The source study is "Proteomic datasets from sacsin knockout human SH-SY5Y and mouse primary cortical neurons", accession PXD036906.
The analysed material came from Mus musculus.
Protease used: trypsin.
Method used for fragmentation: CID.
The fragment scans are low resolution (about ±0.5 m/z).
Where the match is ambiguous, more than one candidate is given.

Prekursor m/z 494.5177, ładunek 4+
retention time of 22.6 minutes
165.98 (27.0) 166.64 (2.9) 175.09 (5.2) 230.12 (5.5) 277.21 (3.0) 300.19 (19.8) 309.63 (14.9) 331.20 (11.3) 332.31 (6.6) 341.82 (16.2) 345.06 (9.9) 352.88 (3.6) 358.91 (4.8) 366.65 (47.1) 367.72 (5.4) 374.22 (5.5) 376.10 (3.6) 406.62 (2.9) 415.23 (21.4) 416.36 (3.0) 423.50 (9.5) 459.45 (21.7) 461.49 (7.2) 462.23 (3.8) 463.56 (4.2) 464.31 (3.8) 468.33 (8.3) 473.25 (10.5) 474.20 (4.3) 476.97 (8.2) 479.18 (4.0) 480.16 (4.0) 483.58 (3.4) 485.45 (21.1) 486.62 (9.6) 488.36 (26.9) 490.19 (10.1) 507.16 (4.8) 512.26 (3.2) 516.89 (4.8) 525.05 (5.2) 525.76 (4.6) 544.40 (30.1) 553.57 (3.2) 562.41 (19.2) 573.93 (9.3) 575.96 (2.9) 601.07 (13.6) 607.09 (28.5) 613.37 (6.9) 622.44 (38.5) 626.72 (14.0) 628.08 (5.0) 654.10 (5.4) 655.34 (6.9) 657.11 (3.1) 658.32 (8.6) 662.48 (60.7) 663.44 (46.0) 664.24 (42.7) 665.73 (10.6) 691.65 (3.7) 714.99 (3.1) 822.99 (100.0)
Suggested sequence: (tmt)-DC(cam)ARPPPPPLQADRR
Est. probability: 99%
Elemental formula: C81[13C]4H140N27[15N]O24S
Theoretical neutral mass: 1974.0421 Da
Precursor mass error: -0.2 ppm
Explained intensity: 35%
Bond coverage: 7 of 14
Organism: Mus musculus
Observed mass: 1974.042 Da
Residues whose order the peaks leave open: C2-R4, P8-L10, Q11-D13
Ion assignments:
165.98 (27.0) [unassigned] 166.64 (2.9) [unassigned] 175.09 (5.2) [y1] 230.12 (5.5) [unassigned] 277.21 (3.0) [unassigned] 300.19 (19.8) [unassigned] 309.63 (14.9) [unassigned] 331.20 (11.3) [y2] 332.31 (6.6) [unassigned] 341.82 (16.2) [unassigned] 345.06 (9.9) [b1] 352.88 (3.6) [unassigned] 358.91 (4.8) [unassigned] 366.65 (47.1) [b4^2] 367.72 (5.4) [unassigned] 374.22 (5.5) [unassigned] 376.10 (3.6) [unassigned] 406.62 (2.9) [unassigned] 415.23 (21.4) [b5^2 or y11^3] 416.36 (3.0) [unassigned] 423.50 (9.5) [unassigned] 459.45 (21.7) [unassigned] 461.49 (7.2) [unassigned] 462.23 (3.8) [unassigned] 463.56 (4.2) [unassigned] 464.31 (3.8) [unassigned] 468.33 (8.3) [unassigned] 473.25 (10.5) [unassigned] 474.20 (4.3) [unassigned] 476.97 (8.2) [y8^2] 479.18 (4.0) [unassigned] 480.16 (4.0) [unassigned] 483.58 (3.4) [unassigned] 485.45 (21.1) [unassigned] 486.62 (9.6) [unassigned] 488.36 (26.9) [unassigned] 490.19 (10.1) [p-H2O^4] 507.16 (4.8) [unassigned] 512.26 (3.2) [b7^2] 516.89 (4.8) [unassigned] 525.05 (5.2) [unassigned] 525.76 (4.6) [unassigned] 544.40 (30.1) [y14^3] 553.57 (3.2) [unassigned] 562.41 (19.2) [unassigned] 573.93 (9.3) [y10^2] 575.96 (2.9) [unassigned] 601.07 (13.6) [unassigned] 607.09 (28.5) [unassigned] 613.37 (6.9) [unassigned] 622.44 (38.5) [y11^2] 626.72 (14.0) [unassigned] 628.08 (5.0) [unassigned] 654.10 (5.4) [unassigned] 655.34 (6.9) [unassigned] 657.11 (3.1) [unassigned] 658.32 (8.6) [unassigned] 662.48 (60.7) [unassigned] 663.44 (46.0) [unassigned] 664.24 (42.7) [unassigned] 665.73 (10.6) [b10^2] 691.65 (3.7) [unassigned] 714.99 (3.1) [unassigned] 822.99 (100.0) [b13^2]